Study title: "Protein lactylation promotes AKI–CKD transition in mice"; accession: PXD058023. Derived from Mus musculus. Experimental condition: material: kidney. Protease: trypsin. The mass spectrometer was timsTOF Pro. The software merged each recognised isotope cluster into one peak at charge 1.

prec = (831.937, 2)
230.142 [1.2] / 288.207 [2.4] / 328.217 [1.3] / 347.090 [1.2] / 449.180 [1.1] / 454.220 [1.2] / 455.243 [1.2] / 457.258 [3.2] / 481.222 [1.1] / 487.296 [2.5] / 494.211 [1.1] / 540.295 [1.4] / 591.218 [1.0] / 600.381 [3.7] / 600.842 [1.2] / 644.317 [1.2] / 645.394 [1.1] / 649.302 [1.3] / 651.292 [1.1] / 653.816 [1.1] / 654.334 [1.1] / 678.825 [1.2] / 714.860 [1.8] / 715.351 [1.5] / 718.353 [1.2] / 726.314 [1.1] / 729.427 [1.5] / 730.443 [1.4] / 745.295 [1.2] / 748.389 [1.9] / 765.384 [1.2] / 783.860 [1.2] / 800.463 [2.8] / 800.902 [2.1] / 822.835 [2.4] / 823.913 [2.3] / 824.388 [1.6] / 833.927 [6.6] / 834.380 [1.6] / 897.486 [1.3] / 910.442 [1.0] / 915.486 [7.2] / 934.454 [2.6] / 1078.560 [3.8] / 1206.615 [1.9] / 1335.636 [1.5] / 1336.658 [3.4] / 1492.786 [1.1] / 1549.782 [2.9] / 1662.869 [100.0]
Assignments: 288.207 y2, 487.296 y4, 600.381 y5, 729.427 y6, 800.463 y7, 915.486 y8, 1078.560 y9, 1206.615 y10, 1335.636 y11, 1549.782 y12, 328.217 b2, 457.258 b3, 748.389 b5, 934.454 b7, 897.486 y8-H2O, 644.317 b10-NH3^2+, 1662.869 precursor
Peptide call: LK[hydroxyisobutyryl]EQYDAELQALR
Posterior probability: 0.90
PTMs: hydroxyisobutyrylation on K2
Formula: C73H119N19O25
Calculated mass: 1661.8624 Da
Matched intensity: 73%
Cleavages seen: 10 of 12
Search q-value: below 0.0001
Protein: Cingulin-like protein 1 (Cgnl1, Q6AW69)
Position in protein: 777-789
Protein's organism: Mus musculus